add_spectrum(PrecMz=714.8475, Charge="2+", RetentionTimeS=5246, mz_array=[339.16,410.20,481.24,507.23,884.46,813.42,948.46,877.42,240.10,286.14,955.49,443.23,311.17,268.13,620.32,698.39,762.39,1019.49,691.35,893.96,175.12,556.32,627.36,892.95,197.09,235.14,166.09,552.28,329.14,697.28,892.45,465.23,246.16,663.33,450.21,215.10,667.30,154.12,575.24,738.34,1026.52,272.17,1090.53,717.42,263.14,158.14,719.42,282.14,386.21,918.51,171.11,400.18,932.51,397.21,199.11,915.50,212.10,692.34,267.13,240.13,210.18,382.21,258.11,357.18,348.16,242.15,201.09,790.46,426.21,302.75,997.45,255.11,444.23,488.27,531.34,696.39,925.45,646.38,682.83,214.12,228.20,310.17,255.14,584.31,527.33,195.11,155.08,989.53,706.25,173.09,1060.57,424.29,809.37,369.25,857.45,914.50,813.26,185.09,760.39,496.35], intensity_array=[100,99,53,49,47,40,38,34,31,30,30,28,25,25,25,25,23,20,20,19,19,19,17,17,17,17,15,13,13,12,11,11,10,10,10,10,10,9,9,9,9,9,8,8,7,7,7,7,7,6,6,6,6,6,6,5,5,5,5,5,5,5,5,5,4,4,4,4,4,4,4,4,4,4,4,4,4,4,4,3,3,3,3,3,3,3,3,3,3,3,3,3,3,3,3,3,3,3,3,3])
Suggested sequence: [Gln->pyro-Glu]-QQVAAADAALGGM[Oxidation]AR - 0.99
Elemental formula: C58H97N19O21S
Error: -1.6 ppm
Bonds covered: 12 of 14
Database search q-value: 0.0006
From protein: Mediator of RNA polymerase II transcription subunit 7 (CHLRE_01g062902v5, A0A2K3E8H1)
Location: 170-184
Taxon: Chlamydomonas reinhardtii
Observed mass: 1427.680 Da
Order not fixed by the main ion series: Q1-Q2, G12-M13
Fragment matches: internal VA at 171.11 | y1+ at 175.12 | a2+ at 212.10 | internal AAA at 214.12 | b2+ at 240.10 | internal VAA at 242.15 | y2+ at 246.16 | internal AAD at 258.11 | a3+ at 311.17 | internal AAAD at 329.14 | b3+ at 339.16 | a4+ at 382.21 | y4-CH4SO+ at 386.21 | b4+ at 410.20 | y5-CH4SO+ at 443.23 | y4+ at 450.21 | b5+ at 481.24 | y5+ at 507.23 | b6+ at 552.28 | y6-CH4SO+ at 556.32 | y6+ at 620.32 | y7-CH4SO+ at 627.36 | b7+ at 667.30 | y7+ at 691.35 | y8-CH4SO+ at 698.39 | b8+ at 738.34 | y8+ at 762.39 | b9+ at 809.37 | y9-CH4SO+ at 813.42 | y9+ at 877.42 | y10-CH4SO+ at 884.46 | y10+ at 948.46 | y11-CH4SO+ at 955.49 | y11+ at 1019.49 | y12-CH4SO+ at 1026.52 | y12+ at 1090.53

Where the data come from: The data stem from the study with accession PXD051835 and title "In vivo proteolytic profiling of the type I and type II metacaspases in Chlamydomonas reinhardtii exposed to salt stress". organism=Chlamydomonas reinhardtii. Recorded for this sample: material: cells; extract: N-terminal peptides enriched by strong cation exchange; mix: wild type (light label) and metacaspase mutant (heavy label). The protease used was trypsin. Fragmentation: HCD; instrument: Q Exactive HF.